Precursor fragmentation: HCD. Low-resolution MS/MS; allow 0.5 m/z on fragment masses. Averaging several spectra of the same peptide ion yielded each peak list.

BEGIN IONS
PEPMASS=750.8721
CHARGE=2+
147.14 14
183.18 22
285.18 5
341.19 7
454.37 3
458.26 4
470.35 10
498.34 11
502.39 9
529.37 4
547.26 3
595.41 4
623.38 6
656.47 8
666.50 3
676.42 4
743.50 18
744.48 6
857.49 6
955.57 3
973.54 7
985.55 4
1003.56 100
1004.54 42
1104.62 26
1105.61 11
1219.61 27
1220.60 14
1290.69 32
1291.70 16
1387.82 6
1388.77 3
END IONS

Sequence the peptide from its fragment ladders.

From precursor m/z 750.8721 and charge 2+, the neutral mass comes to 1499.730 Da.

y series | from C-terminus | start H2O + H+ (19.018):
y1 147.14: +128.12 = K/Q
y? 656.47: +509.33 = a gap, not read here
y? 743.50: +87.03 = S
y? 1003.56: +260.06 = maybe E + M, or F + L/I, or L/I + M(+15.99), or P + Y; order not shown
y? 1104.62: +101.06 = T
y? 1219.61: +114.99 = D
y? 1290.69: +71.08 = A
y? 1387.82: +97.13 = P
From the end of the y ladder to the whole peptide (MH+): 112.92 = L/I

Beginning at a proton (1.007), read the b ions from the N-terminus:
b? 498.34: +497.33 = a gap, not read here
b? 595.41: +97.07 = P
b? 973.54: +378.13 = a gap, not read here

The complement of y 743.50 lies 162.83 from b 595.41: Y
The complement of y 656.47 lies 128.27 from b 973.54: K/Q
The complement of y 147.14 lies 381.06 from b 973.54: a gap, not read here

What the steps support is LPADTPYS(K/Q)[381.06 Da](K/Q); they leave the rest open. L is written for L/I.

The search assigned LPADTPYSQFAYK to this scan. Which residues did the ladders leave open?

The gap of 381.06 is FAY, calculated 381.169.
Calculated mass 1499.730 Da; observed 1499.730 Da.

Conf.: 99%
Peak annotations: y1+ 147.14 | a2+ 183.18 | a5+ 470.35 | b5+ 498.34 | y8++ 502.39 | b6+ 595.41 | y5+ 656.47 | y6+ 743.50 | y6+ isotope 744.48 | b9-H2O+ 955.57 | b9+ 973.54 | y8-H2O+ 985.55 | y8+ 1003.56 | y8+ isotope 1004.54 | y9+ 1104.62 | y9+ isotope 1105.61 | y10+ 1219.61 | y10+ isotope 1220.60 | y11+ 1290.69 | y11+ isotope 1291.70 | y12+ 1387.82 | y12+ isotope 1388.77